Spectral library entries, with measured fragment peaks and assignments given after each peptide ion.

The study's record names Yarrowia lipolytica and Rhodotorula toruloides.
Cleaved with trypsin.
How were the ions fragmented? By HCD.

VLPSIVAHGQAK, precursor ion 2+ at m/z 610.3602
504.2839 / 100 <y10++> | 1007.5606 / 31 <y10>
185.1636 / 14 <a2> | 710.3921 / 12 <y7>
910.5084 / 8 <y9> | 213.1585 / 6 <b2>
823.4779 / 6 <y8> | 560.8262 / 6 <y11++>
540.2863 / 5 <y5> | 762.3557 / 5
298.1746 / 4 <LPS internal> | 185.0907 / 4 <PS internal>
495.2787 / 4 <y10-H2O++> | 1105.4941 / 4
861.4389 / 4 | 761.3519 / 4
229.1168 / 4 | 990.4684 / 3
280.1643 / 3 <LPS-H2O internal> | 455.7564 / 3 <y9++>
403.2287 / 3 <y4> | 397.2432 / 3 <b4>
412.2404 / 2 <y8++> | 201.1218 / 2 <y2-NH3>
358.1598 / 2 | 605.3420 / 2 <PSIVAH internal>
760.3478 / 2 | 598.2939 / 2
147.1117 / 2 <y1> | 136.0746 / 2
989.5291 / 2 | 790.4222 / 2
183.1113 / 2 | 167.0801 / 2 <PS-H2O internal>
157.0959 / 1 <PS-CO internal> | 369.2479 / 1 <a4>
218.1484 / 1 <y2> | 460.7494 / 1
379.2318 / 1 <b4-H2O> | 468.2791 / 1 <PSIVA internal>
860.4175 / 1 | 178.3136 / 1
446.7514 / 1 <y9-H2O++>
Conf.: 0.99

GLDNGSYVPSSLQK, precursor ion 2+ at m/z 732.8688
659.3709 / 100 <y6> | 861.4547 / 28
921.5023 / 26 <y8> | 758.4384 / 22 <y7>
1008.5275 / 15 <y9> | 178.3183 / 15
1065.5505 / 14 <y10> | 633.4098 / 13
860.4493 / 12 | 143.1165 / 11 <a2>
187.1434 / 9 | 215.1371 / 9
723.3578 / 7 | 672.2641 / 7
286.1391 / 6 <b3> | 714.3407 / 6
175.1180 / 6 | 1294.6064 / 6
136.0755 / 6 <imm Y> | 715.3619 / 6
1179.5790 / 6 | 921.7180 / 5
513.2655 / 5 <PSSLQ internal> | 509.2035 / 5
527.2100 / 5 <b6-NH3> | 435.2663 / 5
619.3894 / 5 | 1249.5707 / 5
789.3372 / 5 <b8-NH3> | 530.2806 / 5
290.1328 / 5 | 771.3217 / 5
203.1011 / 4 | 475.2868 / 4 <y4>
534.3428 / 4 | 288.5199 / 4
569.2238 / 4 | 512.2624 / 4
147.1123 / 4 <y1> | 230.0753 / 4 <DN internal>
604.2794 / 4 | 258.1424 / 4 <a3>
462.7591 / 4 | 469.2155 / 4
690.2736 / 4 <b7-NH3> | 171.1120 / 4 <b2>
331.4431 / 4 | 297.3608 / 3
192.2661 / 3
Conf.: 0.99

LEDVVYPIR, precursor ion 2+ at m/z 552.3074
861.4809 / 100 <y7> | 647.3870 / 60 <y5>
548.3191 / 48 <y4> | 215.1386 / 42 <a2>
358.1608 / 36 <b3> | 243.1335 / 31 <b2>
746.4547 / 21 <y6> | 385.2557 / 19 <y3>
990.5229 / 19 <y8> | 429.2342 / 13 <a4>
457.2290 / 10 <b4> | 187.1072 / 6 <DV-CO internal>
175.1185 / 5 <y1> | 368.2291 / 3 <y3-NH3>
173.1280 / 3 | 528.3030 / 3 <a5>
136.0751 / 3 <imm Y> | 344.1444 / 3 <EDV internal>
443.2136 / 3 <EDVV internal> | 972.5124 / 3 <y8-H2O>
556.2977 / 3 <b5> | 159.0912 / 3
314.1710 / 3 <DVV internal> | 425.2026 / 3
215.1014 / 3 <DV internal> | 245.0761 / 2 <ED internal>
478.2765 / 2 | 120.0803 / 2
147.1124 / 2 | 129.1017 / 2
197.1278 / 2 | 1000.5024 / 2
818.4803 / 1 | 110.0708 / 1
532.3056 / 1 | 397.2095 / 1
543.3046 / 1 <prec-H2O++> | 244.1652 / 1
645.3911 / 1 | 302.1133 / 1
326.1340 / 1 <EDV-H2O internal> | 592.2853 / 1
751.3733 / 1 | 287.2123 / 1
620.2912 / 1 | 548.2198 / 1
531.2944 / 1 <y4-NH3> | 285.1332 / 1
669.0245 / 1 | 439.2153 / 1 <b4-H2O>
Conf.: 0.99